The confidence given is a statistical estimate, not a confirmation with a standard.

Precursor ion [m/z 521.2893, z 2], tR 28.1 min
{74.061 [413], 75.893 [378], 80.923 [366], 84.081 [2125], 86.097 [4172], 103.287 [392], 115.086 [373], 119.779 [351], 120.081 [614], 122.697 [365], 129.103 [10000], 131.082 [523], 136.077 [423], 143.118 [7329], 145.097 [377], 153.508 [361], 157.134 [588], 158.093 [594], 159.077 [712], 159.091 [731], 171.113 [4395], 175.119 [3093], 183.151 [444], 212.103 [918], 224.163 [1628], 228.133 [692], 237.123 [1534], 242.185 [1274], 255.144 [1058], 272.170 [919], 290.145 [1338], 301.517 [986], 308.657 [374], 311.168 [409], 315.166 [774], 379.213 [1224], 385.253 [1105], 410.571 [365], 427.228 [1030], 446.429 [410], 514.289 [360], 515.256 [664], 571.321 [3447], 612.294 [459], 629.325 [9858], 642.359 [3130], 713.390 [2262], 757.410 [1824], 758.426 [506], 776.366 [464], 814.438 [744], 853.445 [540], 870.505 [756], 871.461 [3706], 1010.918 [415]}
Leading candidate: AVGTAAGELPR
Chance of being right: 0.99
Calculated monoisotopic mass: 1040.5615 Da
Precursor mass error: +2.5 ppm
Matched intensity: 48%
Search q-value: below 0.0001
Measured neutral mass: 1040.564 Da
Residues the ladder does not order: A1-V2
Peak annotations: 175.119 = y1, 272.170 = y2, 385.253 = y3, 514.289 = y4, 571.321 = y5, 642.359 = y6, 713.390 = y7, 814.438 = y8, 871.461 = y9, 171.113 = b2, 228.133 = b3, 158.093 = y1-17, 255.144 = y2-17, 853.445 = y9-18, 427.228 = y9-18(2+), 311.168 = b4-18, 143.118 = a2, 131.082 = internal GT-28, 159.077 = internal GT, 74.061 = Imm-T, 86.097 = Imm-L/I

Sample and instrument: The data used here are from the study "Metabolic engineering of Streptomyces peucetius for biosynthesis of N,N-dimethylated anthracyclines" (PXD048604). Origin (species): Streptomyces peucetius subsp. caesius. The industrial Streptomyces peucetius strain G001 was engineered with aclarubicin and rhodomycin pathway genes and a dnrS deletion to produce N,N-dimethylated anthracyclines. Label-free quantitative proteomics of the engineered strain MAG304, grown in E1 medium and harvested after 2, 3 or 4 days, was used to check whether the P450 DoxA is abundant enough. Proteolytic enzyme: trypsin. Peptides were fragmented with HCD and the spectra were recorded on Q Exactive HF.